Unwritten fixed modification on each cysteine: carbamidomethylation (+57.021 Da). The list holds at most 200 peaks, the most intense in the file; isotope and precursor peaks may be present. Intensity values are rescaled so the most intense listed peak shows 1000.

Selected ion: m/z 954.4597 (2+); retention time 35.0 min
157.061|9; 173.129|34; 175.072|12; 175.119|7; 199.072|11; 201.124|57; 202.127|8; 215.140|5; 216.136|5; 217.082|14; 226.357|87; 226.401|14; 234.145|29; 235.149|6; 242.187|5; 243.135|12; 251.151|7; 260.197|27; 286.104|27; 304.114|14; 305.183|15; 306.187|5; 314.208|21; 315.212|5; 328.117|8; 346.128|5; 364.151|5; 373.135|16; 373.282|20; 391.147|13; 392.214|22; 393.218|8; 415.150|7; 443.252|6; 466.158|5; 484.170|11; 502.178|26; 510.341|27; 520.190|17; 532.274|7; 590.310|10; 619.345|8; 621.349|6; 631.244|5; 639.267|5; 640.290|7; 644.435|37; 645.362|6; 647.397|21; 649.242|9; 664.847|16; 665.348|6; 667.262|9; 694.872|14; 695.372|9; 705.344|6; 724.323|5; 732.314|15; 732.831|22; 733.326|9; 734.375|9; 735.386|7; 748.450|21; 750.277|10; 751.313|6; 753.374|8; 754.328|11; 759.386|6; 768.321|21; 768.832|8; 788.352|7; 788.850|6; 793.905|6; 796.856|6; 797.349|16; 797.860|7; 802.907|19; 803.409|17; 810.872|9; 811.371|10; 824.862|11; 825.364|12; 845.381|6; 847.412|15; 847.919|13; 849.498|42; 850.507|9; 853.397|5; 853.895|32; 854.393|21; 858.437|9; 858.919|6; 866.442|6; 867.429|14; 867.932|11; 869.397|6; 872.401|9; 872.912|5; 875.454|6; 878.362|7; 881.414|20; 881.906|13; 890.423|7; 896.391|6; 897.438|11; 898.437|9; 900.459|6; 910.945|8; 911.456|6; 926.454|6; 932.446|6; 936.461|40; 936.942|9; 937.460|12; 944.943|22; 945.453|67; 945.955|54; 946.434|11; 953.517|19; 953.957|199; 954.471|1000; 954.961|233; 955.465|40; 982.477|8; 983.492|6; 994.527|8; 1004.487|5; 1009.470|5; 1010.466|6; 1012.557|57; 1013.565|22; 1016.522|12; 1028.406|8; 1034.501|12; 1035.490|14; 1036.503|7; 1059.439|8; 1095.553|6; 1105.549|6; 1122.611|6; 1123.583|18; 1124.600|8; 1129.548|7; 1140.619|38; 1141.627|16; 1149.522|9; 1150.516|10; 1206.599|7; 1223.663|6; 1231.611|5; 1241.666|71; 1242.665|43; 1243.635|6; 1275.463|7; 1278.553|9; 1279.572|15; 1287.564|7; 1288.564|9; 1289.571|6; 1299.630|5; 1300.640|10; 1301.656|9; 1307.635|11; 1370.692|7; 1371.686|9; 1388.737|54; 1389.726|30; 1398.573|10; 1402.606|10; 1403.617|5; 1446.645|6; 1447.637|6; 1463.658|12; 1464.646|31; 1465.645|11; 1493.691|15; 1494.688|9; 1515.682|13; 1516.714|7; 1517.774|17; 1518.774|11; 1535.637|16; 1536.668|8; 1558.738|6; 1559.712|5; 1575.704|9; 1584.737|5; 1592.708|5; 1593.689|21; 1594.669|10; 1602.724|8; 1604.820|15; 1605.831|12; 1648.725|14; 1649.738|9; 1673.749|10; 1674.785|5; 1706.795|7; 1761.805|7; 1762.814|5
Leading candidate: SSESEFTQYTTHHILK
Probability correct: 0.99
Mods: none
Elemental formula: C84H126N22O29
Calculated mass: 1906.9061 Da
Mass error: -0.7 ppm
Intensity explained: 28%
Backbone bonds with an ion: 15 of 15
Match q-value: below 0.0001
Precursor neutral mass: 1906.905 Da
Order not shown by the fragments: none
Annotated peaks:
| m/z | ion |
|---|---|
| 157.061 | b2-18 |
| 175.072 | b2 |
| 199.072 | internal-SE-18 |
| 217.082 | internal-SE |
| 242.187 | y2-18 |
| 251.151 | internal-HI |
| 260.197 | y2 |
| 286.104 | b3-18 |
| 304.114 | b3 |
| 364.151 | internal-SEF |
| 373.135 | b4-18 |
| 373.282 | y3 |
| 391.147 | b4 |
| 502.178 | b5-18 |
| 510.341 | y4 |
| 520.190 | b5 |
| 639.267 | a6 |
| 647.397 | y5 |
| 649.242 | b6-18 |
| 667.262 | b6 |
| 694.872 | y11^2 |
| 695.372 | y11^2 13C |
| 748.450 | y6 |
| 759.386 | y12^2 |
| 768.321 | b13^2 |
| 793.905 | y13-18^2 |
| 802.907 | y13^2 |
| 803.409 | y13^2 13C |
| 824.862 | b14^2 |
| 825.364 | b14^2 13C |
| 849.498 | y7 |
| 850.507 | y7 13C |
| 858.437 | y14-18^2 |
| 858.919 | y14-17^2 |
| 867.429 | y14^2 |
| 867.932 | y14^2 13C |
| 872.401 | b15-18^2 |
| 878.362 | b8-18 |
| 881.414 | b15^2 |
| 910.945 | y15^2 |
| 945.453 | precursor-18^2 |
| 945.955 | precursor-18^2 13C |
| 1012.557 | y8 |
| 1013.565 | y8 13C |
| 1059.439 | b9 |
| 1122.611 | y9-18 |
| 1123.583 | y9-17 |
| 1140.619 | y9 |
| 1141.627 | y9 13C |
| 1223.663 | y10-18 |
| 1241.666 | y10 |
| 1242.665 | y10 13C |
| 1388.737 | y11 |
| 1398.573 | b12 |
| 1517.774 | y12 |
| 1518.774 | y12 13C |
| 1535.637 | b13 |
| 1604.820 | y13 |
| 1605.831 | y13 13C |
| 1648.725 | b14 |
| 1649.738 | b14 13C |
| 1761.805 | b15 |
| 1762.814 | b15 13C |
Likely also present: SLLEGQEDHYNNLSASK (2+, m/z 952.95): b2 201.124, y2 234.145, y3 305.183, b3 314.208, y4 392.214, b4 443.252, y6 619.345

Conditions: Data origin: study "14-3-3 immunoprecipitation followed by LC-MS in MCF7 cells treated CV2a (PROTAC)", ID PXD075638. Species sampled: Homo sapiens. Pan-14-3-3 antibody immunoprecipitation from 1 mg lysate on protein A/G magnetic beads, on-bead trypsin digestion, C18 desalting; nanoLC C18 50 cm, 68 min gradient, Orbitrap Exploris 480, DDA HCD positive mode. Sample conditions: strain: MCF7; material: cells; extract: pan-14-3-3 immunoprecipitation. The proteins underwent trypsin digestion. Spectra were acquired by HCD fragmentation; the instrument was Orbitrap Exploris 480.